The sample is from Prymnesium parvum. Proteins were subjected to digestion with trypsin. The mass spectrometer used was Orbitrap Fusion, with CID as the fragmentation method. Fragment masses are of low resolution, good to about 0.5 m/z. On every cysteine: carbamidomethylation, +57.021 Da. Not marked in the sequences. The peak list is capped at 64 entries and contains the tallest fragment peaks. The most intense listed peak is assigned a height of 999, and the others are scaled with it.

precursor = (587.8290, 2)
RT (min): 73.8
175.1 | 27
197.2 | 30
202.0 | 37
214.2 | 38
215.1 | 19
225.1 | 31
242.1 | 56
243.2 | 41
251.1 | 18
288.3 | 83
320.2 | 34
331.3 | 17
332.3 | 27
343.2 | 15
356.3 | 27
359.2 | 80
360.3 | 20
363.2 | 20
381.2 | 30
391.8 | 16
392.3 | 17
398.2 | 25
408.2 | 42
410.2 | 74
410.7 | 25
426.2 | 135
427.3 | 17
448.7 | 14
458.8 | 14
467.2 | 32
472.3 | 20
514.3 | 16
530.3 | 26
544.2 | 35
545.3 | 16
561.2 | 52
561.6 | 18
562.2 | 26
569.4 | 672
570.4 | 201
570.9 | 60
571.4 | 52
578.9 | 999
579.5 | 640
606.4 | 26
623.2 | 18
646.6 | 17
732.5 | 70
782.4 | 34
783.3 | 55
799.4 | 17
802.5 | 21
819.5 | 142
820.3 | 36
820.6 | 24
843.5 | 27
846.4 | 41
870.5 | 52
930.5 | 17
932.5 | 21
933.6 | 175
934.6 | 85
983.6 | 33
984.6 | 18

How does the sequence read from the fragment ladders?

The uncharged mass of the precursor at m/z 587.8290 (2+) is 1173.643 Da.

The y series goes from the C-terminus, and its starting value is water plus a proton (19.018):
y1 175.1: +156.1 = R
y2 288.3: +113.2 = L/I
y3 359.2: +70.9 = A
y4 472.3: +113.1 = L/I
y5 569.4: +97.1 = P
y6 732.5: +163.1 = Y
y7 846.4: +113.9 = N
y8 933.6: +87.2 = S
Intact peptide (MH+) less the final y ion: 241.1 = maybe K/Q + L/I; order not shown

The b series goes from the N-terminus, and its starting value is a proton (1.007):
b2 242.1: +241.1 = maybe K/Q + L/I; order not shown
b 606.4: +364.3 = a gap of unknown composition

From these steps alone: [241.1 Da]SNYPLALR. Each L may be isoleucine.

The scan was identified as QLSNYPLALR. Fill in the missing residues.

The gap of 241.1 is QL, calculated 241.143.
The whole peptide comes to 1173.651 Da, against 1173.643 measured.

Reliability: 0.98
Ion assignments:
175.1 → y1 +R
288.3 → y2 +L
359.2 → y3 +A
472.3 → y4 +L
569.4 → y5 +P
732.5 → y6 +Y
846.4 → y7 +N
933.6 → y8 +S
242.1 → b2 +QL
606.4 → b5 +SNY
225.1 → b2-NH3
426.2 → b4-NH3
870.5 → b8-NH3
983.6 → b9-NH3
214.2 → a2
578.9 → parent-H2O^2+
360.3 → y3 iso1
427.3 → b4-NH3 iso1
570.4 → y5 iso1
934.6 → y8 iso1
984.6 → b9-NH3 iso1